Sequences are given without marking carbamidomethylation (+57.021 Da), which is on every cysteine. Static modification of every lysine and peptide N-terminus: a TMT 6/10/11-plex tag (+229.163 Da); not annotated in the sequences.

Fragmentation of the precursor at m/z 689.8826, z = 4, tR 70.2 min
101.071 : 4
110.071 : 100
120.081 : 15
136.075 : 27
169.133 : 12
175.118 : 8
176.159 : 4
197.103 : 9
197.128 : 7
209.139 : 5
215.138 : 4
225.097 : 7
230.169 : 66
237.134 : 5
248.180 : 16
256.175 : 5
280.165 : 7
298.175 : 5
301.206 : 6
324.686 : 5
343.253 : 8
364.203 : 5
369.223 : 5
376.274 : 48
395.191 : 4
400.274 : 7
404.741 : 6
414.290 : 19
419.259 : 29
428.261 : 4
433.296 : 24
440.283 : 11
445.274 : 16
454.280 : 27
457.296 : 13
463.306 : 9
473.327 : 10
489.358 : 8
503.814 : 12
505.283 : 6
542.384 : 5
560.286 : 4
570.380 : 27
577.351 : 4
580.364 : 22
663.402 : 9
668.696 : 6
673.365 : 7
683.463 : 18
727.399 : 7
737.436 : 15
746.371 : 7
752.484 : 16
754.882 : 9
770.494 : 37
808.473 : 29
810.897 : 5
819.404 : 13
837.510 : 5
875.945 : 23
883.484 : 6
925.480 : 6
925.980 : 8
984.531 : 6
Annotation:
y1	376.274
y5	837.510
y5(2+)	419.259
y7(2+)	505.283
y11(2+)	754.882
y12(2+)	819.404
y13(2+)	875.945
y14(2+)	925.480
b1	301.206
b2	400.274
b3	457.296
b4	570.380
b5	683.463
b6	770.494
b7(2+)	454.280
b8(2+)	503.814
y11-NH3(2+)	746.371
y12-NH3(2+)	810.897
b6-H2O	752.484
b7-H2O(2+)	445.274
a4	542.384
int(SH-CO)	197.103
int(HV-CO)	209.139
int(SH)	225.097
int(HV)	237.134
imm Q	101.071
imm H	110.071
imm Y	136.075
cleaved tag	230.169
y14(2+) isotope	925.980
Candidates:
  AVGLISHVLEQNQEGDAAYRK, 99%
Modified residues: only the fixed ones; Chemical formula: C115[13C]8H200N32[15N]2O37; Calculated mass: 2755.5023 Da; Share of listed intensity explained: 64%; Bond coverage: 13 of 20; Neutral mass: 2755.501 Da; Residues whose order the peaks leave open: Q11-E14, G15-D16, A17-R20

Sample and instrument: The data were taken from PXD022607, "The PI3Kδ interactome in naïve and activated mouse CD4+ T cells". Source organism: Mus musculus. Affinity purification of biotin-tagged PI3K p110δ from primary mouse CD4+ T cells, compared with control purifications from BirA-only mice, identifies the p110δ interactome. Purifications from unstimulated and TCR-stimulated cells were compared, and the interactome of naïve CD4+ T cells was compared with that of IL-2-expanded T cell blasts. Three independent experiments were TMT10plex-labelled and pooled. Experimental condition: material: CD4+ T cell blasts; extract: streptavidin affinity purification; mixed: p110δ-AviTag vs control pull-down, unstimulated vs TCR-stimulated. Enzyme used for proteolysis: trypsin. The mass spectrometer used was Q Exactive Plus, with HCD as the fragmentation method.